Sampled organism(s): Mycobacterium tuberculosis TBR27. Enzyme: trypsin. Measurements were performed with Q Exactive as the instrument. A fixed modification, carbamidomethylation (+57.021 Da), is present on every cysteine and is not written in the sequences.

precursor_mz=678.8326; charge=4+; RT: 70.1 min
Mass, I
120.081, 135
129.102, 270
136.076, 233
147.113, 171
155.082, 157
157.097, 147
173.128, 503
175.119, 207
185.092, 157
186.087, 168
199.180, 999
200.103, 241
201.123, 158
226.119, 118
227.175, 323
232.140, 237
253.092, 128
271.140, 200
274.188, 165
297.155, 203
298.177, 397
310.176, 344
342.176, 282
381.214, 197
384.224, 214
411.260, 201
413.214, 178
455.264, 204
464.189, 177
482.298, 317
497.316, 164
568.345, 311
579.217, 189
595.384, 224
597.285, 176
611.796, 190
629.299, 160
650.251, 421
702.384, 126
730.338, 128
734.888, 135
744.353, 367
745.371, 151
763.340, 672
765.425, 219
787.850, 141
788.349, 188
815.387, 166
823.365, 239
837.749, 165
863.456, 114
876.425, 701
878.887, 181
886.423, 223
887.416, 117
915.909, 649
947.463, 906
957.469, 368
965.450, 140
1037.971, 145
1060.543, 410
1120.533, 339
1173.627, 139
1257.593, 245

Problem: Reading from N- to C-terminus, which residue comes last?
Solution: Lysine, symbol K.

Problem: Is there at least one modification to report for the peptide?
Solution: Modifications to report: none.

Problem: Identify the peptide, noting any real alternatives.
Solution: LIGAAAAAGSVGQADAMHYAAAFSEAYK (confidence 99%)

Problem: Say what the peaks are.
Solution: 199.180 a(2), 915.909 y(17)^2+, 957.469 y(9), 744.353 y(6), 310.176 y(2), 1120.533 y(10), 227.175 b(2), 568.345 b(7), 129.102 y(1)-H2O, 1257.593 y(11), 200.103 internal-QA, 823.365 y(15)^2+, 136.076 Y immonium, 886.423 y(8), 765.425 b(10)-H2O, 271.140 internal-GAAA, 381.214 y(3), 788.349 y(14)^2+ iso1, 878.887 y(16)-NH3^2+, 597.285 y(5), 147.113 y(1), 186.087 internal-GQ, 815.387 y(7), 629.299 y(11)^2+, 157.097 internal-VG, 787.850 y(14)^2+, 965.450 y(18)^2+, 120.081 F immonium, 730.338 y(13)^2+, 887.416 y(8) iso1
Probable second peptide in the scan: SPLLALIADCER [z=2] - 175.119 y(1), 185.092 b(2), 298.177 b(3), 411.260 b(4), 464.189 y(3), 482.298 b(5), 579.217 y(4), 595.384 b(6), 650.251 y(5), 763.340 y(6), 876.425 y(7), 947.463 y(8), 1060.543 y(9), 1173.627 y(10)